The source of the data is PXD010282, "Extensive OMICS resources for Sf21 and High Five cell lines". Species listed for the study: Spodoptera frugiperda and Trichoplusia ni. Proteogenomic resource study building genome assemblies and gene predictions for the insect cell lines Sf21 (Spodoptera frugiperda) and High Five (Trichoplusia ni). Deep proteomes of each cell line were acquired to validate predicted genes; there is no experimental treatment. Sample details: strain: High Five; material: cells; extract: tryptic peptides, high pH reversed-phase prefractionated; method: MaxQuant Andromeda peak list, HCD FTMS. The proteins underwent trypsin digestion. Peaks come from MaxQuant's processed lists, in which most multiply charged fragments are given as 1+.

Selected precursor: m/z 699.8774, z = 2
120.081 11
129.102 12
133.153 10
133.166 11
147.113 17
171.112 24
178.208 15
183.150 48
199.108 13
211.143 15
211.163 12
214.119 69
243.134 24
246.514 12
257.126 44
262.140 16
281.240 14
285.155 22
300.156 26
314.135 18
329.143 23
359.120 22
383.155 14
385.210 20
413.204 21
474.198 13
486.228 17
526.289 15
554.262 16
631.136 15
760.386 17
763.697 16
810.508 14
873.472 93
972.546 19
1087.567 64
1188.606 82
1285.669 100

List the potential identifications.
LPTDVLQQLEDK (secure)

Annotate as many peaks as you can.
y1-H2O 129.10
y1 147.11
internal PT-CO 171.11
a2 183.15
internal PT 199.11
b2 211.14
internal LE 243.13
internal QQ 257.13
y2 262.14
internal PTD 314.14
internal PTDV 413.20
b5 526.29
y6 760.39
y7 873.47
y8 972.55
y9 1087.57
y10 1188.61
y11 1285.67